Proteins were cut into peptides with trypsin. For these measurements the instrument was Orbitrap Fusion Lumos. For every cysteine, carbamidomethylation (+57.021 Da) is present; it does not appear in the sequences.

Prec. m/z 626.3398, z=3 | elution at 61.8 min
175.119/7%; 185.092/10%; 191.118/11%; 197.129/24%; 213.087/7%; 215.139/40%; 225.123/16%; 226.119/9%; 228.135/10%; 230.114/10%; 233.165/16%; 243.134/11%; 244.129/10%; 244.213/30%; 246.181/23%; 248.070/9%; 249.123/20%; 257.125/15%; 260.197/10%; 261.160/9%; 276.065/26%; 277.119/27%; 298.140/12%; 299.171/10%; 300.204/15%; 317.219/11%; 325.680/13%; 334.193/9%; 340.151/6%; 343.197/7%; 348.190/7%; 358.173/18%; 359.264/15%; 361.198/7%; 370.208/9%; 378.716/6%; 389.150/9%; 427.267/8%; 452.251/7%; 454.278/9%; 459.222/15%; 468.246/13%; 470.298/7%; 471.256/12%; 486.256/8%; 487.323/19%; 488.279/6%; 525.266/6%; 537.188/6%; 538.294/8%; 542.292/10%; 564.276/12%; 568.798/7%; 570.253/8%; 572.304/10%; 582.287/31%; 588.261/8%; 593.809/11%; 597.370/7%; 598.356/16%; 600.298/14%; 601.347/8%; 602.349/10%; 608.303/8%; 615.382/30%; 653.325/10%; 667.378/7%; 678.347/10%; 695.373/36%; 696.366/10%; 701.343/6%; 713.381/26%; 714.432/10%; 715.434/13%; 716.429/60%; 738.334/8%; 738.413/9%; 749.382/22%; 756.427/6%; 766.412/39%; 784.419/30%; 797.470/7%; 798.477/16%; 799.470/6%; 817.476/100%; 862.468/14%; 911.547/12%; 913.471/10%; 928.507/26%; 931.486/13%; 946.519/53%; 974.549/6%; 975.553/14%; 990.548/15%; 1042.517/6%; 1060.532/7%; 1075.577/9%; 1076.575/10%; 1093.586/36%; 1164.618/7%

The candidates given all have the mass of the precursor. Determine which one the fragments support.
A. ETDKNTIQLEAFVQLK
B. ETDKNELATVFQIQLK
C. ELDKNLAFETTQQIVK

C: ELDKNLAFETTQQIVK.

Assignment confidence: 0.99
Peaks accounted for: 817.476 (y7), 716.429 (y6), 946.519 (y8), 215.139 (a2), 766.412 (b7-H2O), 1093.586 (y9), 695.373 (b6-H2O), 582.287 (b5-H2O), 784.419 (b7), 615.382 (y5), 277.119 (int. FE), 928.507 (y8-H2O), 713.381 (b6), 246.181 (y2), 249.123 (int. FE-CO), 487.323 (y4), 358.173 (int. DKN), 225.123 (b2-H2O), 598.356 (y5-NH3), 257.125 (int. QQ), 459.222 (int. TTQQ), 359.264 (y3), 600.298 (b5), 468.246 (b4-H2O), 931.486 (b8), 471.256 (int. LDKN), 243.134 (b2), 228.135 (int. NL), 230.114 (int. TQ), 572.304 (a5), 913.471 (b8-H2O), 1076.575 (y9-H2O M+1), 244.129 (int. DK), 299.171 (int. NLA), 1075.577 (y9-H2O), 370.208 (int. QQI), 538.294 (y9-H2O++), 486.256 (b4), 427.267 (int. KNLA), 470.298 (y4-NH3), 1060.532 (b9), 1164.618 (y10), 348.190 (b6-H2O++), 1042.517 (b9-H2O), 340.151 (b3-H2O), 799.470 (y7-H2O), 756.427 (a7)
Further peaks fit a co-eluting peptide: DCLM[+15.9949]IFHGLK (2+, m/z 625.31): 260.197 (y2), 276.065 (b2), 317.219 (y3), 389.150 (b3), 454.278 (y4), 601.347 (y5), 714.432 (y6), 974.549 (y8)